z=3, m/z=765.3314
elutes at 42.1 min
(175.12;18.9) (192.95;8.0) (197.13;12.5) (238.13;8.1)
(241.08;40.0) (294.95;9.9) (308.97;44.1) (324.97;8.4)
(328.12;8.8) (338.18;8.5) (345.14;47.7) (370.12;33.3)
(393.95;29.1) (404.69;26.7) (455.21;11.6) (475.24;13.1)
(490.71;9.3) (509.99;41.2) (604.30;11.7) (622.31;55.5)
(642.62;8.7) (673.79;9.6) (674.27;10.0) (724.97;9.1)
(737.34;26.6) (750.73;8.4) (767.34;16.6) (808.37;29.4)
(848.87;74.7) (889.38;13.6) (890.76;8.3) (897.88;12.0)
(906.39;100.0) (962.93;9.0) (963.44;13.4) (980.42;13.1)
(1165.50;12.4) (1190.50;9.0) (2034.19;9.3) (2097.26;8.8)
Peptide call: (pyro)-QEEIDYRPDGGAGDADFHYR
Reliability: very high, 99%
Modifications: cyclisation to pyroglutamate on the N-terminus
Formula: C99H136N28O36
Source protein: Chloride channel CLIC-like protein 1 (CLCC1, Q96S66)
Protein positions: 382-401
Ions assigned: 906.39 = y16^2+; 848.87 = y15^2+; 622.31 = y4; 241.08 = b2; 370.12 = b3; 808.37 = y6; 404.69 = y6^2+; 737.34 = y5; 175.12 = y1; 767.34 = y14^2+; 475.24 = y3; 980.42 = y8; 1165.50 = y11; 897.88 = y16-NH3^2+; 490.71 = y8^2+; 962.93 = y17^2+; 338.18 = y2; 238.13 = y3^2+

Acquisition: Organism of origin: Homo sapiens. The proteins were cleaved with trypsin. The fragments were produced by HCD.